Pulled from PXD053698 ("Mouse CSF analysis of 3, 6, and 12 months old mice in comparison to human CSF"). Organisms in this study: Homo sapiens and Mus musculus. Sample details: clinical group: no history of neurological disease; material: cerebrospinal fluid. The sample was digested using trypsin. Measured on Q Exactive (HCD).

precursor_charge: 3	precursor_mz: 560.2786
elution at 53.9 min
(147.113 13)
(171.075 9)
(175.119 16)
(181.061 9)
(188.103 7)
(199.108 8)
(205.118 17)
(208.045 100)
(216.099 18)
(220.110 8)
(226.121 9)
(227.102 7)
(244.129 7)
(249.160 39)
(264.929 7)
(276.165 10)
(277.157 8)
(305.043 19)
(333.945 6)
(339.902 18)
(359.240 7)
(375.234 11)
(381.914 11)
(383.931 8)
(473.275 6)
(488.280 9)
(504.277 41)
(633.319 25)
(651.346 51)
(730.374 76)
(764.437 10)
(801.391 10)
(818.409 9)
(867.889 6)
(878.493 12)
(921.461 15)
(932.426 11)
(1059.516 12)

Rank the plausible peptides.
TNTFRPTMPEEVTR - 99%

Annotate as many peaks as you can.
{"y1 +R": 175.119, "y2 +T": 276.165, "y3 +V": 375.234, "y4 +E": 504.277, "y5 +E": 633.319, "y6 +P": 730.374, "y9 +PTM": 1059.516, "b2 +TN": 216.099, "b7": 818.409, "y4-NH3 2+": 244.129, "b7-NH3": 801.391, "b8-NH3": 932.426, "a2": 188.103}

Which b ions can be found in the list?
b2 and b7.

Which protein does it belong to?
Autotaxin (ENPP2, Q13822, Homo sapiens), residues 537 to 550.

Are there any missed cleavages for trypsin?
No missed cleavages.